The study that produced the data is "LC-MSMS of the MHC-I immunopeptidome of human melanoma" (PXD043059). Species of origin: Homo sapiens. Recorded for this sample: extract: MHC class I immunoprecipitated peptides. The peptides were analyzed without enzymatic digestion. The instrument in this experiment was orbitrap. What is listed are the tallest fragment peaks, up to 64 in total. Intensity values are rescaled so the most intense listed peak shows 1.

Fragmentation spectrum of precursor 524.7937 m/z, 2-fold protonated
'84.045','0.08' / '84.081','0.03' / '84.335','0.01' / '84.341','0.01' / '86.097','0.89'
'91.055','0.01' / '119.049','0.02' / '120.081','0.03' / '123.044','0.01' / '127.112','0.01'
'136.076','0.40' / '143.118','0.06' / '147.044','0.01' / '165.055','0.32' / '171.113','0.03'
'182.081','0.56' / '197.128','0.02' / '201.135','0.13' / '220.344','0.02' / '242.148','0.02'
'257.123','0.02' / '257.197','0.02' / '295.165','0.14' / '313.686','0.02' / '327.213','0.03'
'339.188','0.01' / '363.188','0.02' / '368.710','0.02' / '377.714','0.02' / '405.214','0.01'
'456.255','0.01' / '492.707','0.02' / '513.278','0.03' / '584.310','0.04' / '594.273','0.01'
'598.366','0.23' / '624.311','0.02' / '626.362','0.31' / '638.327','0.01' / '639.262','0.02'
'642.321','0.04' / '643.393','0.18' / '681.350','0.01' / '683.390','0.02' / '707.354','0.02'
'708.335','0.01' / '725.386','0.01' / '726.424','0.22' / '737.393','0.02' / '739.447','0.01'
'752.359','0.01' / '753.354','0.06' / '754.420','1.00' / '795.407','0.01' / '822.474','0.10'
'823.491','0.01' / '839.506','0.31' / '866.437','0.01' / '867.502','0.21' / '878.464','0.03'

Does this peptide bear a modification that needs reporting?
The answer is no.

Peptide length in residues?
It has 9 residues.

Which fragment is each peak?
y1 +Y 182.081, y2 +L 295.165, y7 878.464, b2 +AV 171.113, b3 +R 327.213, b4 +E 456.255, b5 +G 513.278, b6 +L 626.362, b6++ 313.686, b7 +Q 754.420, b7++ 377.714, b8 +L 867.502, y3-H2O 405.214, b7-NH3 737.393, b7-H2O++ 368.710, a2 143.118, a6 598.366, a7 726.424, a8 839.506, int LQ 242.148, Imm-E-H2O 84.045, Imm-L/I 86.097, Imm-Y 136.076

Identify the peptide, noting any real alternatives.
- AVREGLQLY [very high, 99%]